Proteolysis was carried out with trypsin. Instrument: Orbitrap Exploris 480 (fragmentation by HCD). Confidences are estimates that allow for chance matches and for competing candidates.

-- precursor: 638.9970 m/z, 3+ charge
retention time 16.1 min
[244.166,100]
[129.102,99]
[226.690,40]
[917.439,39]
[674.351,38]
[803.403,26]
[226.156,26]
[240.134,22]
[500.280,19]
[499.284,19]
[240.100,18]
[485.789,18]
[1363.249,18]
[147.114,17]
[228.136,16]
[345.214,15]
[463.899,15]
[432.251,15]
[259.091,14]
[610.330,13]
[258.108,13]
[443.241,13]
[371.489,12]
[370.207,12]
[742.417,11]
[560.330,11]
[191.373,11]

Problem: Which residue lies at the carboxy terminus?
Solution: K, that is, lysine.

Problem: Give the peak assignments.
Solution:
  147.11 y1+
  244.17 y2+
  345.21 y3+
  432.25 y4+
  674.35 y6+
  803.40 y7+
  917.44 y8+
  499.28 b4+
  443.24 b7++
  129.10 y1-H2O+
  226.16 y2-H2O+
  240.13 b2-H2O+
  370.21 b6-NH3++
  228.14 int LN
  240.10 int EQ-H2O
  258.11 int EQ

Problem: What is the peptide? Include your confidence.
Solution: KEQLKEELNENQSTPK 99%

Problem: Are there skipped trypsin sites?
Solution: missed=2; after K1 and K5.

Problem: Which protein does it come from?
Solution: Serine/threonine-protein kinase TAO1 (TAOK1, Q7L7X3), residues 563 to 578.